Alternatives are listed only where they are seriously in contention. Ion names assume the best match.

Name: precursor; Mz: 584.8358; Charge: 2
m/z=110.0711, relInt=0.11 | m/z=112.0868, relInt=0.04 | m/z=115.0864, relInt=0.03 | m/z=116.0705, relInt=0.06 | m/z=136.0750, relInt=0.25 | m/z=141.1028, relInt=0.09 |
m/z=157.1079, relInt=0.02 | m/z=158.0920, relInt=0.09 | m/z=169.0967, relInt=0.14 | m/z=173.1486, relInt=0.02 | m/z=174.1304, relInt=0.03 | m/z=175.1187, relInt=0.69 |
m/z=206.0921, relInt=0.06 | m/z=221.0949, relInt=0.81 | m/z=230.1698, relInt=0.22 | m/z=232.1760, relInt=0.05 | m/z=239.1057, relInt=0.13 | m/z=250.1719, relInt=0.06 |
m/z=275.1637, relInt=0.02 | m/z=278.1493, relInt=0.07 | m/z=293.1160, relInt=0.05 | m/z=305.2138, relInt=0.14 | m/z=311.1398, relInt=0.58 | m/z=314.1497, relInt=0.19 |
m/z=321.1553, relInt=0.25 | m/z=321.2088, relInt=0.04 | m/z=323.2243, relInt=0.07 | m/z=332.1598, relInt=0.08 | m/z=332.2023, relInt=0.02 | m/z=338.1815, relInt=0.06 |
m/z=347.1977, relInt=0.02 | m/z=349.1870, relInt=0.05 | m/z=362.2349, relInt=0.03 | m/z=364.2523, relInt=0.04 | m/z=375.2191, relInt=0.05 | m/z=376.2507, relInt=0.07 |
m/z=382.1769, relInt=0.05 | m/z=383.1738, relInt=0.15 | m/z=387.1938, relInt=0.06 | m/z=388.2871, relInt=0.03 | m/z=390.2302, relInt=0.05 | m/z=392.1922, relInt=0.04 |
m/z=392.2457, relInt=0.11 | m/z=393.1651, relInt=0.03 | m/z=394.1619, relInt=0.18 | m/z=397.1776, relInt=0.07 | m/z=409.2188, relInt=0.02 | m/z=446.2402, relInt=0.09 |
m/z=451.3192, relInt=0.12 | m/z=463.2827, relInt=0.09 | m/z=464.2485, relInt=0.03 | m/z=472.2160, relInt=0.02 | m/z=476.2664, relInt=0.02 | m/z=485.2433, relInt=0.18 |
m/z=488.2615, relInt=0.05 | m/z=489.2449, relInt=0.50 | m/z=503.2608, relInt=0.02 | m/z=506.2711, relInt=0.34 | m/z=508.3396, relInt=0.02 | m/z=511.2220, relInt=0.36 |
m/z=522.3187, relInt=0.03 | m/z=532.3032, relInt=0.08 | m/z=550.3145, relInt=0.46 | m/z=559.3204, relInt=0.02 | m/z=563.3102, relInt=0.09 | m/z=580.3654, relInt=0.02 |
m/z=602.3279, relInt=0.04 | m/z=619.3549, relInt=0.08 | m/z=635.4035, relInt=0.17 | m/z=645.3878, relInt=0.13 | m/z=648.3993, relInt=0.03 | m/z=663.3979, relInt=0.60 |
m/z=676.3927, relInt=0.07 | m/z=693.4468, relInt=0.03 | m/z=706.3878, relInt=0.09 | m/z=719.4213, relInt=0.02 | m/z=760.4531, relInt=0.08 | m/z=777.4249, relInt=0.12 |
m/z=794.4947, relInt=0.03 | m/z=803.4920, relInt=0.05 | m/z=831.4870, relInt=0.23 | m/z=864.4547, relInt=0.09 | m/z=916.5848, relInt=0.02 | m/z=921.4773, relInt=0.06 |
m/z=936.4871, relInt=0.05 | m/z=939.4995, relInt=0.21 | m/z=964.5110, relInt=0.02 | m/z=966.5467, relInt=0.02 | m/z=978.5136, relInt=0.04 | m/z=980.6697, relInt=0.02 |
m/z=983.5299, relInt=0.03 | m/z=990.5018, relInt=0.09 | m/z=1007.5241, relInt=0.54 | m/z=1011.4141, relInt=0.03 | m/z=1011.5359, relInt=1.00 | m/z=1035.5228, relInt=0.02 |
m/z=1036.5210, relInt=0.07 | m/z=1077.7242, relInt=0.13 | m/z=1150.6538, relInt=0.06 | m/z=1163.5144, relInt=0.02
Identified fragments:
m/z 175.1187: y1
m/z 663.3979: b4
m/z 489.2449: y4-NH3
m/z 550.3145: b3
m/z 506.2711: y4
m/z 136.0750: Y immonium
m/z 321.1553: y2-NH3
m/z 831.4870: b6
m/z 635.4035: a4
m/z 305.2138: intact tag
m/z 645.3878: b4-H2O
m/z 777.4249: y7
m/z 392.2457: b1
m/z 158.0920: y1-NH3
m/z 463.2827: b2
m/z 706.3878: y6
m/z 332.1598: int(PAY)
m/z 532.3032: b3-H2O
m/z 760.4531: b5
m/z 619.3549: y5
m/z 338.1815: y2
m/z 803.4920: a6
m/z 488.2615: y4-H2O
m/z 112.0868: R-NH3 immonium
m/z 602.3279: y5-NH3
m/z 392.1922: y3-NH3
m/z 364.2523: a1
m/z 522.3187: a3
m/z 409.2188: y3
m/z 157.1079: y1-H2O
ID: (tmtpro)-SASLPAYR
Posterior probability: 0.99
Calculated monoisotopic mass: 1167.6573 Da
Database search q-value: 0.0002
Protein: Actin-binding LIM protein 3 (Ablim3, Q69ZX8)
Protein's organism: Mus musculus
Stretches of unproven order: none

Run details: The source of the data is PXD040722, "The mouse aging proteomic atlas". In terms of species, the sample is from Mus musculus. Digestion: trypsin. Which instrument? Orbitrap Fusion Lumos.